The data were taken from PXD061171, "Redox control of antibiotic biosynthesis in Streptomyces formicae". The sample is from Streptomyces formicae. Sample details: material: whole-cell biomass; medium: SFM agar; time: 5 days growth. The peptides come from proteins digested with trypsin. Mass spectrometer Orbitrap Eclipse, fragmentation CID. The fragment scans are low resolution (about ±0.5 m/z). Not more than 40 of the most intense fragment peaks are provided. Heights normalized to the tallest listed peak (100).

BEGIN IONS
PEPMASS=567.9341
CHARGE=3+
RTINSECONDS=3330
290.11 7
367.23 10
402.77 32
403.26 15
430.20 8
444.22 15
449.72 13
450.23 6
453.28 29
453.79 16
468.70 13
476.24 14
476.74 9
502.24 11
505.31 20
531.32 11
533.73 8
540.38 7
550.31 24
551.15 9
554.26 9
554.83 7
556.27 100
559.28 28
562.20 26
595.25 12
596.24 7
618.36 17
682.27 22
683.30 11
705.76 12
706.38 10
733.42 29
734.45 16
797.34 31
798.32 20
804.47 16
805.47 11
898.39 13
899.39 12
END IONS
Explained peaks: y2 = 290.11; y4 = 595.25; y5 = 682.27; y6 = 797.34; y7 = 898.39; y7++ = 449.72; b2 = 505.31; b3 = 618.36; b4 = 733.42; b5 = 804.47; b5++ = 402.77; b6++ = 453.28; b8++ = 554.26; y9-H2O++ = 533.73; b6-H2O++ = 444.22; p-H2O+++ = 562.20; y5 isotope = 683.30; b4 isotope = 734.45; y6 isotope = 798.32
Best hit: [TMTpro]-AEIDATDSDW[Trp->Kynurenin]DR
Certainty: moderate
Observed mass: 1700.780 Da